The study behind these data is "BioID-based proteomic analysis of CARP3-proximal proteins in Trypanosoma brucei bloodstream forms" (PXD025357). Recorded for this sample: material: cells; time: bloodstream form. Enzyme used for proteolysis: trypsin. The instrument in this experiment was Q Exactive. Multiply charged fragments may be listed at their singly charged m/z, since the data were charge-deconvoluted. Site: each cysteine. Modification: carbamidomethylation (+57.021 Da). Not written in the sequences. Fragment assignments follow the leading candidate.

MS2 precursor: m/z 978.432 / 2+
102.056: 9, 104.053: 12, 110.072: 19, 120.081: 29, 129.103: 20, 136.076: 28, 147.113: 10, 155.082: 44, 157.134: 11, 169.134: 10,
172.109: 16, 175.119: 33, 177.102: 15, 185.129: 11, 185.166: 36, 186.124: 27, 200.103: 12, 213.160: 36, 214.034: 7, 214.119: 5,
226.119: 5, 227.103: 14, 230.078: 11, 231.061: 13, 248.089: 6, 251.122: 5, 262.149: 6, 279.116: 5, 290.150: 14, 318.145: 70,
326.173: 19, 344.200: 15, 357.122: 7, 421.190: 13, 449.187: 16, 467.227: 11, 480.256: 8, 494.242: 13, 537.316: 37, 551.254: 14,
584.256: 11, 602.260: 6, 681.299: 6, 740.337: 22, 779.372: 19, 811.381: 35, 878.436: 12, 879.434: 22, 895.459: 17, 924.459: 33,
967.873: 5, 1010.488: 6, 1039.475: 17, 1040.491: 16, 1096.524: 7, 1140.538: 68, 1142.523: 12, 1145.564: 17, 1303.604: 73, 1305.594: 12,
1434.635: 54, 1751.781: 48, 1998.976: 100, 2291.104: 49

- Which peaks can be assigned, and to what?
  175.119 y1
467.227 y3
740.337 y5
811.381 y6
924.459 y7
1039.475 y8
1140.538 y9
1303.604 y10
1434.635 y11
1751.781 y14
177.102 a2
318.145 internal-PGY
449.187 internal-PGYM
102.056 immonium E
104.053 immonium M
120.081 immonium F
136.076 immonium Y

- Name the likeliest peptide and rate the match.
  GFPGYMYTDLACIYER
Assignment confidence: 99%
Next best: none close

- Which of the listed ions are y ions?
  y1, y3, y5, y6, y7, y8, y9, y10, y11 and y14.

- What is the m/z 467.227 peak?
  The ion at m/z 467.227 is y3, corresponding to the last 3 residues (YER), charge 1+.